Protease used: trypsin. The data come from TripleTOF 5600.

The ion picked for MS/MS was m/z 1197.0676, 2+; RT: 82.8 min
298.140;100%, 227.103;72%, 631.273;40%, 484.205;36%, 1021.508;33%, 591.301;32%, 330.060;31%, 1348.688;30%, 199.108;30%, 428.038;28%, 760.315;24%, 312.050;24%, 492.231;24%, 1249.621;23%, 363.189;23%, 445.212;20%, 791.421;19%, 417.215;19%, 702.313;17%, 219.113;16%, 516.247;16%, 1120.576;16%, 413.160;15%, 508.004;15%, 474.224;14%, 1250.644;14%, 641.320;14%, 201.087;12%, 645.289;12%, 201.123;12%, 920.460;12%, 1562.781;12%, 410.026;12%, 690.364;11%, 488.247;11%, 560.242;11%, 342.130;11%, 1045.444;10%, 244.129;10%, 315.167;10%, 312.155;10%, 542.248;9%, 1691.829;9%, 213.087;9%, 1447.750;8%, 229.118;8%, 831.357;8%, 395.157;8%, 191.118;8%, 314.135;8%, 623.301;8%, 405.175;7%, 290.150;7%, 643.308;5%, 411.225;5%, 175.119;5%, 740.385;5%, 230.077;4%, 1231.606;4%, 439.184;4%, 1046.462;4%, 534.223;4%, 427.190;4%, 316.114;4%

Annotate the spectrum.
290.15 AFA internal | 298.14 PEA internal | 316.11 AED internal | 342.13 DPE internal | 363.19 y3 | 395.16 b4-H2O | 445.21 PEAF internal | 474.22 y4-H2O | 484.21 b5 | 492.23 y4 | 516.25 PEAFA internal | 591.30 y5 | 631.27 b6 | 645.29 PEAFAE internal | 690.36 y6 | 702.31 b7 | 791.42 y7 | 831.36 b8 | 920.46 y8 | 1021.51 y9 | 1045.44 b10 | 1120.58 y10 | 1231.61 y11-H2O | 1249.62 y11 | 1348.69 y12 | 1447.75 y13 | 1562.78 y14 | 1691.83 y15

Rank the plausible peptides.
  ADPEAFAEDVVEVTETVVESEK, firm

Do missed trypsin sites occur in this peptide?
None present.

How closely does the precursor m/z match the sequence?
Theory gives m/z 1197.0657; the error is then +1.5 ppm.